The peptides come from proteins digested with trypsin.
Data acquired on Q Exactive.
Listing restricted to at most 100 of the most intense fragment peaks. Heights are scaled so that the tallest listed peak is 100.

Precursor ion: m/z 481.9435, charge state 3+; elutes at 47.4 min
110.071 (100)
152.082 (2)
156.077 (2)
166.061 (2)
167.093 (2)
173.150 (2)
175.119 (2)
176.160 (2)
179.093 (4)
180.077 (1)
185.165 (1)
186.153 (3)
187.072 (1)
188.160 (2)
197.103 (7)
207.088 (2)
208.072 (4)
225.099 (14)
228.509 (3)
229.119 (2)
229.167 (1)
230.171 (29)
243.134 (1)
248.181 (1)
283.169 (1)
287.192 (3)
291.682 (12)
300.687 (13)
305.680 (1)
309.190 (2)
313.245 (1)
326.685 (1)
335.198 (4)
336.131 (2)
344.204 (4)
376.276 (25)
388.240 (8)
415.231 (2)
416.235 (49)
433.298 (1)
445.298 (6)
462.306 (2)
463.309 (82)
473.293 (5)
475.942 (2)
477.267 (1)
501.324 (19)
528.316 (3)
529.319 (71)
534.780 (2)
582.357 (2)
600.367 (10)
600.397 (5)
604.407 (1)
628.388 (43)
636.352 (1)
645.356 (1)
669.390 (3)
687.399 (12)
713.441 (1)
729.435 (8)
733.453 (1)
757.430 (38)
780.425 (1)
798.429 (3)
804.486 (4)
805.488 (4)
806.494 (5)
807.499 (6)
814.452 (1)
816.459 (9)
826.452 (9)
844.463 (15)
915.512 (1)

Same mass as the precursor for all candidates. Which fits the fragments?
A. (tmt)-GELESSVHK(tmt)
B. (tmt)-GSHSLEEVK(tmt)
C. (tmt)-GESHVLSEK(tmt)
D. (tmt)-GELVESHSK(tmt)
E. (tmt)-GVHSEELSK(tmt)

Choice D, (tmt)-GELVESHSK(tmt).

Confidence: firm
Assigned peaks: y1 376.276 | y2 463.309 | y3 600.367 | y3^2 300.687 | y4 687.399 | y4^2 344.204 | y6 915.512 | b1 287.192 | b2 416.235 | b3 529.319 | b4 628.388 | b5 757.430 | b6 844.463 | b8^2 534.780 | y2-18 445.298 | y3-18 582.357 | y3-18^2 291.682 | y4-18 669.390 | y4-18^2 335.198 | y5-18 798.429 | b6-18 826.452 | a2 388.240 | a3 501.324 | a4 600.397 | a5 729.435 | precursor-18^3 475.942 | internal-SH-28 197.103 | internal-SH-18 207.088 | internal-SH 225.099 | internal-VE 229.119 | internal-EL 243.134 | immonium H 110.071 | intact tag 230.171